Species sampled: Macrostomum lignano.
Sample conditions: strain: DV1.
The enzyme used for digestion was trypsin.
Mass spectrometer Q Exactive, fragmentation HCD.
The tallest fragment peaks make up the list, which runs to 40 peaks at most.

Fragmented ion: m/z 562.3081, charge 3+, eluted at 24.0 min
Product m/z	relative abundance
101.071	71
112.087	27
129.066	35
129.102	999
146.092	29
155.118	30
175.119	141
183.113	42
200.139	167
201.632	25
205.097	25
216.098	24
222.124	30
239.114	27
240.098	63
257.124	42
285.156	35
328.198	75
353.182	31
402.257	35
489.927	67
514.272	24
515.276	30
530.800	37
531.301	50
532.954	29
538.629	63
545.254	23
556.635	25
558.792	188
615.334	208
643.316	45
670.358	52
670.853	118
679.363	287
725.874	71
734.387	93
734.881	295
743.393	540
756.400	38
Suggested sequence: AKQQLSQQLEEARR
Posterior probability: 0.99
Modified residues: none
Mass error: +0.5 ppm
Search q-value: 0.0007
Precursor neutral mass: 1683.902 Da
Stretches of unproven order: Q7-E10, A12-R13
Fragment annotation: 101.07 immonium Q; 112.09 immonium R-NH3; 175.12 y1; 183.11 b2-NH3; 200.14 b2; 201.63 y3^2+; 216.10 internal-SQ; 257.12 internal-QQ; 328.20 b3; 402.26 y3; 514.27 y4-NH3; 515.28 y8^2+; 531.30 y4; 538.63 y13^3+; 556.64 precursor-NH3^3+; 558.79 y9^2+; 615.33 y10^2+; 643.32 y5-NH3; 670.36 y11-H2O^2+; 670.85 y11-NH3^2+; 679.36 y11^2+; 734.39 y12-H2O^2+; 734.88 y12-NH3^2+; 743.39 y12^2+; 756.40 y6-NH3